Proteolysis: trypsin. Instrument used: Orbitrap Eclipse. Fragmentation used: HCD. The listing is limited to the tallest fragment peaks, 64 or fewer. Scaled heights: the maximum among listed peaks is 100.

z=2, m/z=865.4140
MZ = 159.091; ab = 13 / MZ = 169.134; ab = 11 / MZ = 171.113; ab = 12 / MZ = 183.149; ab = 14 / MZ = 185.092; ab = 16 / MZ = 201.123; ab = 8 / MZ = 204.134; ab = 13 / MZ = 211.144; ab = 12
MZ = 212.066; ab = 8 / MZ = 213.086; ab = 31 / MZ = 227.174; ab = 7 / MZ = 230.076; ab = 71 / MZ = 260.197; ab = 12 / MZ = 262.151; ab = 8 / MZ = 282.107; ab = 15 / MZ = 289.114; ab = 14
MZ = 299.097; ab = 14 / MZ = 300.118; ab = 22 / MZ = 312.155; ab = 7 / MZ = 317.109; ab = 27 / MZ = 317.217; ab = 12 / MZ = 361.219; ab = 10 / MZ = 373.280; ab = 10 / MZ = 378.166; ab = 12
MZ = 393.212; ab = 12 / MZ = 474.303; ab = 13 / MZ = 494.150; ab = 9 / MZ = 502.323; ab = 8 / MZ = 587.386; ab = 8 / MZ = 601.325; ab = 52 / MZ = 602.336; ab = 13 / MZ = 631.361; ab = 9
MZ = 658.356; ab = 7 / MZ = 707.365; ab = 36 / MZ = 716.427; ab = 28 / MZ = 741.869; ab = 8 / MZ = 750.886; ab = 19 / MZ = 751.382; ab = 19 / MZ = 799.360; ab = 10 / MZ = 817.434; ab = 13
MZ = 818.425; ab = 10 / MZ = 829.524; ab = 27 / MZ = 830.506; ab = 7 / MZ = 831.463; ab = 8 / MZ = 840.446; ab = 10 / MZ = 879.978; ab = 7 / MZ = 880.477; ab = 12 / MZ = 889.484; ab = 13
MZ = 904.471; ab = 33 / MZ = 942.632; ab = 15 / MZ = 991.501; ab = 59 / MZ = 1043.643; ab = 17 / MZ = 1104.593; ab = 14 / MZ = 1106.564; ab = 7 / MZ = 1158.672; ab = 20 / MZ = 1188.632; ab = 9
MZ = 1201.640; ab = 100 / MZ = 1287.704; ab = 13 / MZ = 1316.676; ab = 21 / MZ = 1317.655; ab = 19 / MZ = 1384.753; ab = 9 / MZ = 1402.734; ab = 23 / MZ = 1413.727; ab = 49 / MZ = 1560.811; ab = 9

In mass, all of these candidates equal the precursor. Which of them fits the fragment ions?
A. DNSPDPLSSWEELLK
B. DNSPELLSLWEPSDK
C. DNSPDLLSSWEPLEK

The answer is A.

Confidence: confident
Peak labels:
260.20,y(2)
373.28,y(3)
502.32,y(4)
631.36,y(5)
817.43,y(6)
904.47,y(7)
991.50,y(8)
1104.59,y(9)
1201.64,y(10)
601.33,y(10)²⁺
1316.68,y(11)
1413.73,y(12)
707.37,y(12)²⁺
750.89,y(13)²⁺
230.08,b(2)
317.11,b(3)
741.87,y(13)-H2O²⁺
212.07,b(2)-H2O
299.10,b(3)-H2O
289.11,a(3)
183.15,internal-PL-CO
185.09,internal-SP
201.12,internal-LS
211.14,internal-PL
213.09,internal-PD
227.17,internal-LL
282.11,internal-SPD-H2O
300.12,internal-SPD
159.09,immonium W
751.38,y(13)²⁺ isotope